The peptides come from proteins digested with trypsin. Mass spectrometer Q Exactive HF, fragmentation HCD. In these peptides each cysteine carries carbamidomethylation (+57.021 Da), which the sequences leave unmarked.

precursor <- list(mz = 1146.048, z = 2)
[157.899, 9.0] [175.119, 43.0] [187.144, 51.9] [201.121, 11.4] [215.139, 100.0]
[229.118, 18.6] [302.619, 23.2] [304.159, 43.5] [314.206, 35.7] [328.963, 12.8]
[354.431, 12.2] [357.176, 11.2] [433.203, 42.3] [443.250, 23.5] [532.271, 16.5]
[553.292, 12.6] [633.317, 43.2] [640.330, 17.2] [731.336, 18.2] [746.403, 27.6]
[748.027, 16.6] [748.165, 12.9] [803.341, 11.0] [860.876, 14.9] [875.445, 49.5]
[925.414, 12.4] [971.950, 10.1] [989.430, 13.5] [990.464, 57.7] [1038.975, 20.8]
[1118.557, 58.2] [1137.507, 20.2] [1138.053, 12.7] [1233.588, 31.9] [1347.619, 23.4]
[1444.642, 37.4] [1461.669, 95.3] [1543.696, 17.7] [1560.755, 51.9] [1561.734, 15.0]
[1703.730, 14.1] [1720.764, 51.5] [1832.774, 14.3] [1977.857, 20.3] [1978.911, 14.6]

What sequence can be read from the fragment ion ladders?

Converting the precursor at m/z 1146.048 (2+) to neutral mass gives 2290.081 Da.

Series: y; read from: C-terminus; start: water plus a proton (19.018):
y1 175.119: +156.101 = R
y2 304.159: +129.040 = E
y3 433.203: +129.044 = E
y4 532.271: +99.068 = V
y5 633.317: +101.046 = T
y6 746.403: +113.086 = L/I
y7 875.445: +129.042 = E
y8 990.464: +115.019 = D
y9 1118.557: +128.093 = K
y10 1233.588: +115.031 = D
y11 1347.619: +114.031 = N
y12 1461.669: +114.050 = N
y13 1560.755: +99.086 = V
Interval from the last y ion to the full peptide (MH+): 730.33 = an open gap

b ions read from the N-terminal end; the starting point is a proton (1.007):
b2 215.139: +214.132 = possibly L/I + T
b3 314.206: +99.067 = V
b4 443.250: +129.044 = E
b6 731.336: +288.086 = possibly C(+57.02) + Q

What the steps support is [214.132]VE[288.086]VNNDKDELTVEER; they leave the rest open. L is written for L/I.

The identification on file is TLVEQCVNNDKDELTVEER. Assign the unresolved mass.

214.132 = TL (calculated 214.132)
288.086 = QC[Carbamidomethyl] (calculated 288.089)
The peptide's calculated mass is 2290.075 Da.

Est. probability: 99%
Labelled peaks: 175.12 [y1] | 187.14 [a2] | 201.12 [int(TV)] | 215.14 [b2] | 229.12 [int(VE)] | 304.16 [y2] | 314.21 [b3] | 357.18 [int(VEQ)] | 433.20 [y3] | 443.25 [b4] | 532.27 [y4] | 553.29 [b5-H2O] | 633.32 [y5] | 731.34 [b6] | 746.40 [y6] | 875.45 [y7] | 989.43 [y16^2] | 990.46 [y8] | 1038.98 [y17^2] | 1118.56 [y9] | 1233.59 [y10] | 1347.62 [y11] | 1444.64 [y12-NH3] | 1461.67 [y12] | 1543.70 [y13-NH3] | 1560.76 [y13] | 1703.73 [y14-NH3] | 1720.76 [y14] | 1977.86 [y16]